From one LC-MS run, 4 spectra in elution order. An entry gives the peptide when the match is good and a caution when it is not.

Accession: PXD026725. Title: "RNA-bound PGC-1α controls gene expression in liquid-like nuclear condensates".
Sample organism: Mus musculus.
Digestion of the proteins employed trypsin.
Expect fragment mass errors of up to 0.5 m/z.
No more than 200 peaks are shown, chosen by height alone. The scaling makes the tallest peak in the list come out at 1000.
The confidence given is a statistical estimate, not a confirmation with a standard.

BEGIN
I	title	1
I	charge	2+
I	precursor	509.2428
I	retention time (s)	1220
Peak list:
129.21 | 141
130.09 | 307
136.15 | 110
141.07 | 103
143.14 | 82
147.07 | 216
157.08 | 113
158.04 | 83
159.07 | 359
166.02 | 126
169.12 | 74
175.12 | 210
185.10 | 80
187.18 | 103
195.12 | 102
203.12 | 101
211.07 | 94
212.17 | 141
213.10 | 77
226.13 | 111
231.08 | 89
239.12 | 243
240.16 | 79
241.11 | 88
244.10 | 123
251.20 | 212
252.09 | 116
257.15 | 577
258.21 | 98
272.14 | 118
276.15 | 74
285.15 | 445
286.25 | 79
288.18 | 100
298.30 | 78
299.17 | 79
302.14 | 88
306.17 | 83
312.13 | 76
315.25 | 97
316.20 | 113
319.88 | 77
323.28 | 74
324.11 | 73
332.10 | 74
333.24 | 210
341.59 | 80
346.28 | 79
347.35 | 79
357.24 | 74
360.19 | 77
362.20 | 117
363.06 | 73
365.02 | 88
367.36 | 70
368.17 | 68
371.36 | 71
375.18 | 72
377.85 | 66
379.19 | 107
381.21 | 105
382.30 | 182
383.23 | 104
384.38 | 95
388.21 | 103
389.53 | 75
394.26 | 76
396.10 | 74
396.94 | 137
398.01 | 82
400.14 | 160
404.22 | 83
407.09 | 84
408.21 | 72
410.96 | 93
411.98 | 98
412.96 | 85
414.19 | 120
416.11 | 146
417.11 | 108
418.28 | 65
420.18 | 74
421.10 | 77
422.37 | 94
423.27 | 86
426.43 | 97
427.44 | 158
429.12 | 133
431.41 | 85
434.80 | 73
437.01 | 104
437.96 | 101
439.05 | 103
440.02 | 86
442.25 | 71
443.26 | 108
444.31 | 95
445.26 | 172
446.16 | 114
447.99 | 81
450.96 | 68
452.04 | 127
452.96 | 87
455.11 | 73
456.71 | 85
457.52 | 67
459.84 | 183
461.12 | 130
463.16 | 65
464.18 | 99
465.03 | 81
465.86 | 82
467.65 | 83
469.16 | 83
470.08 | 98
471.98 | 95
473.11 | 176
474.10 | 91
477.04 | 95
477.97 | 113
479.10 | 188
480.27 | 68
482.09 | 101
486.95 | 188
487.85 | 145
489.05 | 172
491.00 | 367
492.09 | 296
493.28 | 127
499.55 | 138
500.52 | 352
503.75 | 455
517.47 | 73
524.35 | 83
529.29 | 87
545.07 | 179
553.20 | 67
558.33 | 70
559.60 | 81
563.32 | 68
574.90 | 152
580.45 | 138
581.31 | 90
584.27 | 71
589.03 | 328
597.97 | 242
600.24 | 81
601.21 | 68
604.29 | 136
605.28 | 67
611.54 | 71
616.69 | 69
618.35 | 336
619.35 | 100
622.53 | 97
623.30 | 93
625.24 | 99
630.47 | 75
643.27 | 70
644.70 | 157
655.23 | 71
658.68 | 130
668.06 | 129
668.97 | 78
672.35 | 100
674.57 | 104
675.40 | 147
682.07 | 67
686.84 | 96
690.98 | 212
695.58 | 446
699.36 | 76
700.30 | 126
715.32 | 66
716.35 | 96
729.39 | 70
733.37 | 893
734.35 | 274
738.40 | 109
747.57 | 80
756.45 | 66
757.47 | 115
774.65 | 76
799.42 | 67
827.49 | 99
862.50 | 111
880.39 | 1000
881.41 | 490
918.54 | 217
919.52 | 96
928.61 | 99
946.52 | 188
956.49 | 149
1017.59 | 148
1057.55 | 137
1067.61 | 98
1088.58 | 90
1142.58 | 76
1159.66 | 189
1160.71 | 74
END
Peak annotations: 175.12 = y1, 388.21 = y3, 618.35 = y5, 733.37 = y6, 880.39 = y7, 285.15 = b2, 400.14 = b3, 529.29 = b4, 729.39 = b6, 157.08 = y1-H2O, 272.14 = y2-NH3, 715.32 = y6-H2O, 716.35 = y6-NH3, 257.15 = a2, 500.52 = p-H2O 2+, 619.35 = y5 13C, 734.35 = y6 13C, 881.41 = y7 13C
What it could be:
* HFDETVNR (0.85)
Chemical formula: C43H64N14O15
Mass error: +3.4 ppm
Share of listed intensity explained: 21%
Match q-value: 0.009
Protein's organism: Mus musculus

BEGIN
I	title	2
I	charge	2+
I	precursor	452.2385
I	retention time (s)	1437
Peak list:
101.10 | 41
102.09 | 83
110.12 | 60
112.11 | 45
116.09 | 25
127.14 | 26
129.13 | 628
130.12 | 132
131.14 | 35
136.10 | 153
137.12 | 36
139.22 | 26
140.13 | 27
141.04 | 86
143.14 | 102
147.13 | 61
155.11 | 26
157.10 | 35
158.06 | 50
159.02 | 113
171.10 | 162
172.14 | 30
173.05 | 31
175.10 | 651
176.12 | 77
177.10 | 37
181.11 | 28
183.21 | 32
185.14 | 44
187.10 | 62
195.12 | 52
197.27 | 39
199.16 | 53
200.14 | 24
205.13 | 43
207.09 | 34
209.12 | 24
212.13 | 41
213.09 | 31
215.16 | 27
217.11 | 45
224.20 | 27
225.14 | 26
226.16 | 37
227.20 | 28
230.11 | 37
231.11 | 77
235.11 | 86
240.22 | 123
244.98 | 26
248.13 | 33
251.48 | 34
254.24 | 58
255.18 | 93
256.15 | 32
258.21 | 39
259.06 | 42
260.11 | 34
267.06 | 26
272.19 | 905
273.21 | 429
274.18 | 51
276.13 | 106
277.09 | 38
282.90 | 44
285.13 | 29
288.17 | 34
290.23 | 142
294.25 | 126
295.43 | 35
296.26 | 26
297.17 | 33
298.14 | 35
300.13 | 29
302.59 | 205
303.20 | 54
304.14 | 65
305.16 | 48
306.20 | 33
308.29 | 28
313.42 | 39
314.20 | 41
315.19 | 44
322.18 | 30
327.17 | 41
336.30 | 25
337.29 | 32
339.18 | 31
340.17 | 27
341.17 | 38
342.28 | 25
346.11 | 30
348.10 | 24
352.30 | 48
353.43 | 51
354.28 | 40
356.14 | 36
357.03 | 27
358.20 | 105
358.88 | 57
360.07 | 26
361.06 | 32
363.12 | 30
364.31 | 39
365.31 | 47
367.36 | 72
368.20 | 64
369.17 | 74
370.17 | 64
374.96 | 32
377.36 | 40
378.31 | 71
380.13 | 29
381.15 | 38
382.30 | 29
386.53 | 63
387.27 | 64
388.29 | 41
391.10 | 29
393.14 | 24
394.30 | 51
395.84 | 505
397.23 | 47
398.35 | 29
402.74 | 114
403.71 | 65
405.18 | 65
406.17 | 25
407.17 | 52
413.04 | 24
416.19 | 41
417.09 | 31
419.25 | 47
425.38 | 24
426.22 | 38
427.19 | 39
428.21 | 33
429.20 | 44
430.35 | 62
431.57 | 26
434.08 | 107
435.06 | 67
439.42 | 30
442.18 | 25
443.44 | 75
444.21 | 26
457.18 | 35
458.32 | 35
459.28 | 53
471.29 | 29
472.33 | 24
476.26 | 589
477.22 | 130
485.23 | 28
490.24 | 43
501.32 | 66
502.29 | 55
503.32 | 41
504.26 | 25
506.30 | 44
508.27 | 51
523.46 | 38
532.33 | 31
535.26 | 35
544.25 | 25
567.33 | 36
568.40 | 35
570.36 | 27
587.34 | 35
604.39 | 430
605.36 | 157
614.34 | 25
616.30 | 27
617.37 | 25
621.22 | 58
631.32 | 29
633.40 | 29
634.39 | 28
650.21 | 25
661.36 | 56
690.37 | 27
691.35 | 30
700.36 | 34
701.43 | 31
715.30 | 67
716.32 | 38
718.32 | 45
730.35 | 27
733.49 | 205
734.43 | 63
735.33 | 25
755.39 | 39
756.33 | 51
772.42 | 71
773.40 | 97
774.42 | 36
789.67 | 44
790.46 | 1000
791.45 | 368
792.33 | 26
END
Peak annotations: 175.10 = y1, 290.23 = y2, 476.26 = y3, 604.39 = y4, 733.49 = y5, 790.46 = y6, 395.84 = y6 2+, 171.10 = b2, 358.20 = y5-H2O 2+, 773.40 = y6-NH3, 143.14 = a2, 272.19 = a3, 159.02 = W immonium, 477.22 = y3 13C, 605.36 = y4 13C, 734.43 = y5 13C, 774.42 = y6-NH3 13C, 791.45 = y6 13C
What it could be:
* IGEKWDR (0.95)
Chemical formula: C40H62N12O12
Mass error: +1.6 ppm
Share of listed intensity explained: 39%
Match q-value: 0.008
Protein's organism: Mus musculus

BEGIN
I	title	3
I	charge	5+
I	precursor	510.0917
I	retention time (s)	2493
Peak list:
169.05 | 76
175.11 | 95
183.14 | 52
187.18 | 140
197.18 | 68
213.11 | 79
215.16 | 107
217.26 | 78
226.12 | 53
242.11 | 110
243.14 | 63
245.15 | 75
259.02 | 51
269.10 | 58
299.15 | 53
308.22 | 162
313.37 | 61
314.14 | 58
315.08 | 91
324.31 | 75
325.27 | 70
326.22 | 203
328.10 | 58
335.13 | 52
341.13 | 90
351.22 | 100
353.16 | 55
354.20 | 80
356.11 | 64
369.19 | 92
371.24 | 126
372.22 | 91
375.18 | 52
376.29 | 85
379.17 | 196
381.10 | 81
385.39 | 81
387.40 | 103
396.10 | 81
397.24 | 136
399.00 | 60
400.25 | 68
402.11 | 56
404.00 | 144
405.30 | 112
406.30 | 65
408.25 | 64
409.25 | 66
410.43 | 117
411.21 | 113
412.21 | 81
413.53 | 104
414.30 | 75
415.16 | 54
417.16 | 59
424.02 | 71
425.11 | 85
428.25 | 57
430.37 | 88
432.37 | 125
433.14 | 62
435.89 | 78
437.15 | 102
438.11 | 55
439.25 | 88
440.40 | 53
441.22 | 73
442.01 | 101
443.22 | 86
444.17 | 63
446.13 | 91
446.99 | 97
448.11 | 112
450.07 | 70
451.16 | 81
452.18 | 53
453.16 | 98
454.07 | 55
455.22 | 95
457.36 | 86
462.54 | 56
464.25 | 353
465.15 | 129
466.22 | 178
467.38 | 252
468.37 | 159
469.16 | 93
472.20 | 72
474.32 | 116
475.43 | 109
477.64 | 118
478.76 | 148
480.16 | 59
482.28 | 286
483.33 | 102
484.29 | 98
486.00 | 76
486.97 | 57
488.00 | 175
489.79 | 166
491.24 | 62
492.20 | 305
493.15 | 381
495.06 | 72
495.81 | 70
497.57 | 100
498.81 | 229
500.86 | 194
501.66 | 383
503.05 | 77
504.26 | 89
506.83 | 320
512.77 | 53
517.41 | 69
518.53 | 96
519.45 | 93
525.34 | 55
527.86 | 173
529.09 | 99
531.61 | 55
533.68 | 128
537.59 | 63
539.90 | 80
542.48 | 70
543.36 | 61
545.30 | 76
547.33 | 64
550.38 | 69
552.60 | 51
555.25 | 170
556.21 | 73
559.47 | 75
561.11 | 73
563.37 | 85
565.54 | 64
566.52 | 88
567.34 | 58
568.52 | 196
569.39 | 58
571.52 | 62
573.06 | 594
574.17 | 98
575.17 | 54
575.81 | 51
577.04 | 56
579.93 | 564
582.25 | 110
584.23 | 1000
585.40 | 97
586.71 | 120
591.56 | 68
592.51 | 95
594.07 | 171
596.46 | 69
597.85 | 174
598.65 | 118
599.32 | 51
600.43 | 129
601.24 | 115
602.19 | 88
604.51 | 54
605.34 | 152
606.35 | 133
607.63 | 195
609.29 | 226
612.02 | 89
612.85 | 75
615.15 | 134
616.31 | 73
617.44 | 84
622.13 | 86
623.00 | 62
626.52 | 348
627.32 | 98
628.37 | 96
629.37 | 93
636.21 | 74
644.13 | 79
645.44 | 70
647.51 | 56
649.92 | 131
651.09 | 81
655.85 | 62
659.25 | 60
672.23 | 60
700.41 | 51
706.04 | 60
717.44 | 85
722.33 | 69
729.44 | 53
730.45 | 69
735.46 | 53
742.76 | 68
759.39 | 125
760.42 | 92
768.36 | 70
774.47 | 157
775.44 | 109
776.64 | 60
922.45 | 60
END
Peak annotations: -
What it could be: not identified

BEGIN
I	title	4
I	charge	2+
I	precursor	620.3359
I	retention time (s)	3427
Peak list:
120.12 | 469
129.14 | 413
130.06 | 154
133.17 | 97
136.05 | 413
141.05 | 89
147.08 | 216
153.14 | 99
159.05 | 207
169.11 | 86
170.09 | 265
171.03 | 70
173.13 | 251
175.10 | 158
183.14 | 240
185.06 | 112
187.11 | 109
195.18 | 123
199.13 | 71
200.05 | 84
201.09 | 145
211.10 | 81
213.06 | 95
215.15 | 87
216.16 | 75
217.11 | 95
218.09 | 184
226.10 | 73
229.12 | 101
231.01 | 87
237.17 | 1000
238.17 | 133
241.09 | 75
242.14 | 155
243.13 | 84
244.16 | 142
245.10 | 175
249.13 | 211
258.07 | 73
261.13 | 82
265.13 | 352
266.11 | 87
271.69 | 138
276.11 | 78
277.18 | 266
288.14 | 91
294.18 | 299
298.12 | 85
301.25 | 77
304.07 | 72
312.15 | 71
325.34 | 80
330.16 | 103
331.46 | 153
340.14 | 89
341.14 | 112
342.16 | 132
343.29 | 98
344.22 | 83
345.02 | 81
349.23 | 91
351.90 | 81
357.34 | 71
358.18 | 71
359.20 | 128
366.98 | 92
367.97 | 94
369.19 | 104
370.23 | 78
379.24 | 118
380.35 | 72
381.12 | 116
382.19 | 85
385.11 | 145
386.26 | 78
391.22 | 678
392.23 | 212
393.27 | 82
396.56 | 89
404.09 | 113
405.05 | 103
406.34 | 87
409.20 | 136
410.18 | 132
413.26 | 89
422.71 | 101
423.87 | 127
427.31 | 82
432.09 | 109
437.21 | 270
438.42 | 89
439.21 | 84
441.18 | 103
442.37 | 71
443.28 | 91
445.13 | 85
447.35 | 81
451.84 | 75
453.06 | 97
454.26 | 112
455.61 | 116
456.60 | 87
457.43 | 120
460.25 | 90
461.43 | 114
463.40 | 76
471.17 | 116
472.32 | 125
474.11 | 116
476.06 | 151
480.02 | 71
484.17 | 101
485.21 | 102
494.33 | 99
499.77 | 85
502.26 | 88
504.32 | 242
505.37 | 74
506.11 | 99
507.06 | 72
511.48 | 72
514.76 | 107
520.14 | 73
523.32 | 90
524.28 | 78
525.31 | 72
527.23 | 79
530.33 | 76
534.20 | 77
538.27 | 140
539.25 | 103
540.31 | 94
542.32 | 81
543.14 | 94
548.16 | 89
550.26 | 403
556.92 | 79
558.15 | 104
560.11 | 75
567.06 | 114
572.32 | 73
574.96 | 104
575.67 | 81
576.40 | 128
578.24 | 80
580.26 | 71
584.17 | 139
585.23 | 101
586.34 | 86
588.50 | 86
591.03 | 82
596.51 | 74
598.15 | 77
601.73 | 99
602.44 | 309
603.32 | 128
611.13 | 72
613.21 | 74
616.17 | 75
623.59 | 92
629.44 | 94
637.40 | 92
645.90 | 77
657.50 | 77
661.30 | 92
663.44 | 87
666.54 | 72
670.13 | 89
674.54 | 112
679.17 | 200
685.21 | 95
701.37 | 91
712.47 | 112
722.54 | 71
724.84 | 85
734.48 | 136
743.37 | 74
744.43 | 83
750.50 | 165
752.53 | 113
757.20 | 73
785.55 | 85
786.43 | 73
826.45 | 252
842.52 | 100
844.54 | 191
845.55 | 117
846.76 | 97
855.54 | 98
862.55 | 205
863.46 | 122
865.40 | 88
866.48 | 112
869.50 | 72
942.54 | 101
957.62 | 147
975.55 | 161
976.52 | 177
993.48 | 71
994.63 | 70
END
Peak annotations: 147.08 = y1, 294.18 = y2, 391.22 = y3, 504.32 = y4, 734.48 = y6, 862.55 = y7, 975.55 = y8, 265.13 = b2, 129.14 = y1-H2O, 237.17 = a2, 120.12 = F immonium, 136.05 = Y immonium, 392.23 = y3 13C, 505.37 = y4 13C, 863.46 = y7 13C
What it could be:
* TYIQTELPFK (0.90)
Chemical formula: C59H90N12O17
Mass error: +2.1 ppm
Share of listed intensity explained: 20%
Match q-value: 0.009
Protein's organism: Mus musculus